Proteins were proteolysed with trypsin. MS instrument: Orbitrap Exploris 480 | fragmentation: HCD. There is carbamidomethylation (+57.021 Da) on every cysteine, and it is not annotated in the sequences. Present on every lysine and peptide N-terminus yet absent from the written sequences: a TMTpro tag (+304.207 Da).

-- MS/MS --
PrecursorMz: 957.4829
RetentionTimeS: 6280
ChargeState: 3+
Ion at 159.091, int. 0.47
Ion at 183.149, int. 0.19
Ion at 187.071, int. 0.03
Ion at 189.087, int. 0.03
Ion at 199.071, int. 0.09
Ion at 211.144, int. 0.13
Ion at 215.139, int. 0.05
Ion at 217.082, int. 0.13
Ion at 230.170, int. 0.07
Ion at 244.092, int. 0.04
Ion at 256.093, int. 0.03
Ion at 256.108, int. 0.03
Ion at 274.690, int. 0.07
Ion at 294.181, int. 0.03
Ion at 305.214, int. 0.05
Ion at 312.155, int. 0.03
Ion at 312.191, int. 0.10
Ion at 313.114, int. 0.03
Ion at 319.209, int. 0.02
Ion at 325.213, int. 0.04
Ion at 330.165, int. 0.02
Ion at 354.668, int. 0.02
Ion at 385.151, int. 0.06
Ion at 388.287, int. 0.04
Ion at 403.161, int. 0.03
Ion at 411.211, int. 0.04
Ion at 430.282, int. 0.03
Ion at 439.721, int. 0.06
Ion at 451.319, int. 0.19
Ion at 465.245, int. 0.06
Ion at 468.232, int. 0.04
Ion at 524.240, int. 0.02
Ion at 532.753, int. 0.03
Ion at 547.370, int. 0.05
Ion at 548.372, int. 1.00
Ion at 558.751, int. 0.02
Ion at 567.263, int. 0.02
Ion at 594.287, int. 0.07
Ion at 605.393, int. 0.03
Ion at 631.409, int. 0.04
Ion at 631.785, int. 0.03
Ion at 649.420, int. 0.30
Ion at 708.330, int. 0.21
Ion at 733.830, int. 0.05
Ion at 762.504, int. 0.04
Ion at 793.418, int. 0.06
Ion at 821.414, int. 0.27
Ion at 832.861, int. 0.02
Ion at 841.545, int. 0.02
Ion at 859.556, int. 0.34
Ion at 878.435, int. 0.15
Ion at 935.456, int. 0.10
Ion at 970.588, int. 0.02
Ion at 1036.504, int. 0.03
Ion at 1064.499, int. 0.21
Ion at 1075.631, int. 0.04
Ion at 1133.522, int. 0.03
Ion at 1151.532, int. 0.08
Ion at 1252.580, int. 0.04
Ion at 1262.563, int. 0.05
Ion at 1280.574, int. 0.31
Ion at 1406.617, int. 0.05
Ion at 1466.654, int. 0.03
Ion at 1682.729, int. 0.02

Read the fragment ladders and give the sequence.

The precursor at m/z 957.4829 with charge 3+ has a neutral mass of 2869.427 Da.

Beginning at water plus a proton (19.018), read the y ions from the C-terminus:
y1 451.319: +432.301 = K(+304.21)
y2 548.372: +97.053 = P
y3 649.420: +101.048 = T
y4 762.504: +113.084 = L/I
y5 859.556: +97.052 = P
y7 1075.631: +216.075 = maybe D + T, or E + S; order not shown
Delta mass, final y ion to intact peptide (MH+): 1794.80 = a stretch that the mass alone does not identify

b series, read from the N-terminus, beginning at a proton (1.007):
b1 465.245: +464.238 = C(+57.02) with the terminal +304.21
b2 594.287: +129.042 = E
b3 708.330: +114.043 = N
b4 821.414: +113.084 = L/I
b5 878.435: +57.021 = G
b6 935.456: +57.021 = G
b7 1064.499: +129.043 = E
b8 1151.532: +87.033 = S
b9 1280.574: +129.042 = E
b10 1466.654: +186.080 = W
b12 1682.729: +216.075 = maybe D + T, or E + S; order not shown

Across the two ladders, b 1682.729 to the complement of y 1075.631: 113.08 = L/I

These singly charged ions give only part of the sequence: CENLGGESEW[216.075]L[216.075]PLTPK. Any L could be I.

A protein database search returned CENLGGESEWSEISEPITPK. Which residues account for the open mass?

Gap 216.075 -> SE (216.075)
Gap 216.075 -> SE (216.075)
Peptide mass: 2869.430 Da (calculated).

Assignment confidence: confident, 99%
Fragment ions:
| m/z | ion |
|---|---|
| 451.319 | y1 |
| 548.372 | y2 |
| 274.690 | y2++ |
| 649.420 | y3 |
| 325.213 | y3++ |
| 762.504 | y4 |
| 859.556 | y5 |
| 430.282 | y5++ |
| 1075.631 | y7 |
| 465.245 | b1 |
| 594.287 | b2 |
| 708.330 | b3 |
| 821.414 | b4 |
| 878.435 | b5 |
| 935.456 | b6 |
| 1064.499 | b7 |
| 1151.532 | b8 |
| 1280.574 | b9 |
| 1466.654 | b10 |
| 1682.729 | b12 |
| 631.409 | y3-H2O |
| 841.545 | y5-H2O |
| 970.588 | y6-H2O |
| 1133.522 | b8-H2O |
| 1262.563 | b9-H2O |
| 793.418 | a4 |
| 1036.504 | a7 |
| 1252.580 | a9 |
| 183.149 | int(PI-CO) |
| 187.071 | int(GE) |
| 189.087 | int(ES-CO) |
| 199.071 | int(ES-H2O) |
| 211.144 | int(PI) |
| 215.139 | int(IT) |
| 217.082 | int(ES) |
| 244.092 | int(EN) |
| 294.181 | int(PIT-H2O) |
| 312.155 | int(SEI-H2O) |
| 312.191 | int(PIT) |
| 330.165 | int(SEI) |
| 385.151 | int(SEW-H2O) |
| 403.161 | int(SEW) |
| 159.091 | immonium W |
| 305.214 | tag ion |